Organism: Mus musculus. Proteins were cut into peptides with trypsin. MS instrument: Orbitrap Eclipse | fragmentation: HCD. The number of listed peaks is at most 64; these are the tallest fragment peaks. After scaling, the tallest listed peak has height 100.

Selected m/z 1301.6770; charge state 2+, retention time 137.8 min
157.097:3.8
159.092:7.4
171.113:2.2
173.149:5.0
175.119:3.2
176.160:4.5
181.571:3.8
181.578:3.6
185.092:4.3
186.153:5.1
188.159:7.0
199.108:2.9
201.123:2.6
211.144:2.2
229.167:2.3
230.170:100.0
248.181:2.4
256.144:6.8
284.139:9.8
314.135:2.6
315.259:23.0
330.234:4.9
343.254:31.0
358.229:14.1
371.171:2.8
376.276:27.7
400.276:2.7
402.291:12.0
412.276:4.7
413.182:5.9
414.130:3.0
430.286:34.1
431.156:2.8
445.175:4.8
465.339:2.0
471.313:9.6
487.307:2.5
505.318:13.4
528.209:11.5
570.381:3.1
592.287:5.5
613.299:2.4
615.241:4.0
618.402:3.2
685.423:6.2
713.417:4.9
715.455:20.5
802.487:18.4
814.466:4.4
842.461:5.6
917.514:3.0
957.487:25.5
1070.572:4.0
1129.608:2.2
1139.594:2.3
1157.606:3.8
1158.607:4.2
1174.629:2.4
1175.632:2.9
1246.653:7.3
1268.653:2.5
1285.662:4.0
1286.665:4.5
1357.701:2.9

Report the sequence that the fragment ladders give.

Precursor m/z 1301.6770, charge 2+, neutral mass 2601.339 Da.

y ladder as read from the C-terminus, with water plus a proton (19.018) as the base:
y1 376.276: +357.258 = K(+229.16)
y2 505.318: +129.042 = E
y3 618.402: +113.084 = L/I
y4 715.455: +97.053 = P
y5 802.487: +87.032 = S
y6 917.514: +115.027 = D
y? 1246.653: +329.139 = an open gap
Last y -> MH+ (whole peptide): 1355.69 = an open gap

b series read N-terminus first; origin at a proton (1.007):
b1 343.254: +342.247 = L/I with the terminal +229.16
b2 430.286: +87.032 = S
b4 713.417: +283.131 = a gap consistent with P + W
b5 842.461: +129.044 = E
b6 957.487: +115.026 = D
b7 1070.572: +113.085 = L/I
b8 1157.606: +87.034 = S
b9 1285.662: +128.056 = Q

From b 1285.662, y 1246.653 and the neutral mass: 71.04 = A

Result: [+229.1629]-LS[283.131 Da]EDLSQA[329.139 Da]DSPLEK[+229.1629], incomplete where a mass is shown. L = Leu or Ile.

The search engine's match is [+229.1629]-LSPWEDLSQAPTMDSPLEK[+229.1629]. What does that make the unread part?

Gap 283.131 -> PW (283.132)
Gap 329.139 -> PTM (329.141)
The peptide's calculated mass is 2601.340 Da.

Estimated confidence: 0.99
Identified fragments: 376.276 [y1]; 505.318 [y2]; 618.402 [y3]; 715.455 [y4]; 802.487 [y5]; 917.514 [y6]; 1246.653 [y9]; 343.254 [b1]; 430.286 [b2]; 713.417 [b4]; 842.461 [b5]; 957.487 [b6]; 1070.572 [b7]; 1157.606 [b8]; 1285.662 [b9]; 487.307 [y2-H2O]; 412.276 [b2-H2O]; 1139.594 [b8-H2O]; 315.259 [a1]; 402.291 [a2]; 685.423 [a4]; 814.466 [a5]; 1129.608 [a8]; 157.097 [int(SP-CO)]; 171.113 [int(PT-CO)]; 185.092 [int(SP)]; 199.108 [int(PT)]; 201.123 [int(LS)]; 211.144 [int(PL)]; 256.144 [int(PW-CO)]; 284.139 [int(PW)]; 371.171 [int(SPW)]; 413.182 [int(PWE)]; 431.156 [int(WED)]; 445.175 [int(PTMD)]; 528.209 [int(PWED)]; 159.092 [immonium W]; 230.170 [tag ion]; 1158.607 [b8 isotope]; 1286.665 [b9 isotope]